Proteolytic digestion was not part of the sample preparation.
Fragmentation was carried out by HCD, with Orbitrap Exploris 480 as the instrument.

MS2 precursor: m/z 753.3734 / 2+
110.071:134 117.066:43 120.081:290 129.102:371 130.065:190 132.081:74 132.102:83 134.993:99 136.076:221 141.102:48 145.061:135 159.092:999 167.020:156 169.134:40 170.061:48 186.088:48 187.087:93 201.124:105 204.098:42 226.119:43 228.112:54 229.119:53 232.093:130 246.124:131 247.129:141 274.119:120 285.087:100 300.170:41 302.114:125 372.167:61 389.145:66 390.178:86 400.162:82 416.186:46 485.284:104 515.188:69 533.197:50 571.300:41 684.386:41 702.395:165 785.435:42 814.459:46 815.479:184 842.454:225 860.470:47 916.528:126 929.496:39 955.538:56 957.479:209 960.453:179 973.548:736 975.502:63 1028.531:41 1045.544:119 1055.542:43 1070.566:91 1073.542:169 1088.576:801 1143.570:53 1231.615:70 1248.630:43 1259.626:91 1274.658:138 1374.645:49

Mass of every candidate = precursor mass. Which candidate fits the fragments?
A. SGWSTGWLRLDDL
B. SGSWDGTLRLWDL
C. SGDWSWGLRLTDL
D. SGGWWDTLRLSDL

B - SGSWDGTLRLWDL. Match counts for b and y ions: 6 for A, 15 for B, 7 for C and 5 for D.

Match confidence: 99%
Assigned peaks: 132.10 (y1) | 247.13 (y2) | 702.40 (y5) | 815.48 (y6) | 916.53 (y7) | 973.55 (y8) | 1088.58 (y9) | 1274.66 (y10) | 145.06 (b2) | 232.09 (b3) | 533.20 (b5) | 960.45 (b9) | 1073.54 (b10) | 1259.63 (b11) | 1374.65 (b12) | 229.12 (y2-H2O) | 684.39 (y5-H2O) | 955.54 (y8-H2O) | 1070.57 (y9-H2O) | 400.16 (b4-H2O) | 515.19 (b5-H2O) | 117.07 (a2) | 204.10 (a3) | 1045.54 (a10) | 246.12 (internal SW-CO) | 274.12 (internal SW) | 300.17 (internal LW) | 302.11 (internal WD) | 389.15 (internal SWD) | 571.30 (internal RLWD) | 159.09 (W immonium)